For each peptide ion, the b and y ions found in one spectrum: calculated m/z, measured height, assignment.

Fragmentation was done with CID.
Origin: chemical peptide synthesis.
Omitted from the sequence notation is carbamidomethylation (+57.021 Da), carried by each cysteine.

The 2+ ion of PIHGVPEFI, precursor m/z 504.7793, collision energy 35
279.170 30 y2
348.203 5 b3
365.698 3 b7²⁺
405.224 13 b4
408.213 1 y3
439.232 100 b8²⁺
601.346 2 b6
661.356 1 y6
730.388 33 b7
877.457 29 b8

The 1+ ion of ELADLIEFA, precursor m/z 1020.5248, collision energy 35
429.198 2 b4
479.250 2 y4
542.282 12 b5
592.334 2 y5
655.366 33 b6
707.361 2 y6
778.398 2 y7
784.409 45 b7
891.482 2 y8
931.477 100 b8

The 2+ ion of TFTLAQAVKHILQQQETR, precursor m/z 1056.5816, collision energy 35
350.171 2 b3
405.209 4 y3
463.255 4 b4
480.779 2 b9²⁺
533.268 6 y4
534.292 5 b5
549.309 2 b10²⁺
576.810 3 y9²⁺
605.851 6 b11²⁺
661.326 12 y5
662.351 6 b6
690.391 3 y11²⁺
725.910 5 y12²⁺
726.422 6 b13²⁺
733.388 7 b7
789.385 15 y6
790.451 10 b14²⁺
825.458 10 y14²⁺
832.456 8 b8
854.481 5 b15²⁺
882.000 5 y15²⁺
902.469 39 y7
919.002 17 b16²⁺
932.524 10 y16²⁺
960.551 10 b9
969.526 7 b17²⁺
1006.058 7 y17²⁺
1015.553 44 y8
1097.610 2 b10
1152.612 100 y9
1210.694 18 b11
1280.707 56 y10
1323.778 10 b12
1379.775 20 y11
1450.812 20 y12
1451.837 20 b13
1578.871 9 y13
1579.896 12 b14
1649.908 6 y14
1762.992 2 y15
1836.997 4 b16
1938.044 2 b17

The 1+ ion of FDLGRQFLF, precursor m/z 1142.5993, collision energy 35
589.309 2 b5
880.504 100 y7
977.520 6 b8
995.531 4 y8

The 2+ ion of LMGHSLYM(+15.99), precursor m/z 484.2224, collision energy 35
166.053 42 y1
245.132 8 b2
329.117 51 y2
401.699 4 b7²⁺
427.680 4 y7²⁺
439.212 8 b4
442.201 7 y3
526.244 4 b5
529.233 7 y4
639.328 45 b6
723.313 59 y6
802.392 100 b7
854.354 10 y7

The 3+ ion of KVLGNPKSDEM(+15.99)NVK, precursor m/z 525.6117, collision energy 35
228.171 2 b2
341.255 2 b3
369.237 1 b7²⁺
412.753 1 b8²⁺
419.684 3 y7²⁺
470.267 7 b9²⁺
507.260 4 y4
512.319 2 b5
532.258 7 y9²⁺
534.788 1 b10²⁺
589.280 2 y10²⁺
608.306 1 b11²⁺
609.372 3 b6
617.790 13 y11²⁺
636.302 8 y5
665.327 9 b12²⁺
674.332 81 y12²⁺
714.861 11 b13²⁺
723.867 100 y13²⁺
737.467 3 b7
751.329 5 y6
838.361 21 y7
1063.509 3 y9

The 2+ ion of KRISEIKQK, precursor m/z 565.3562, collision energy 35
258.679 3 y4²⁺
275.171 20 y2
285.203 6 b2
398.287 3 b3
403.266 9 y3
423.258 3 y7²⁺
428.274 17 b7²⁺
485.319 9 b4
492.303 100 b8²⁺
501.309 80 y8²⁺
516.350 43 y4
614.362 37 b5
645.393 3 y5
727.446 31 b6
845.509 9 y7
855.541 80 b7
983.600 26 b8
1001.610 14 y8

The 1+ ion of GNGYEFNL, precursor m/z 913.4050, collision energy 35
392.156 2 b4
393.213 10 y3
521.199 27 b5
522.256 33 y4
668.267 98 b6
685.319 18 y5
742.341 33 y6
782.310 100 b7
856.384 14 y7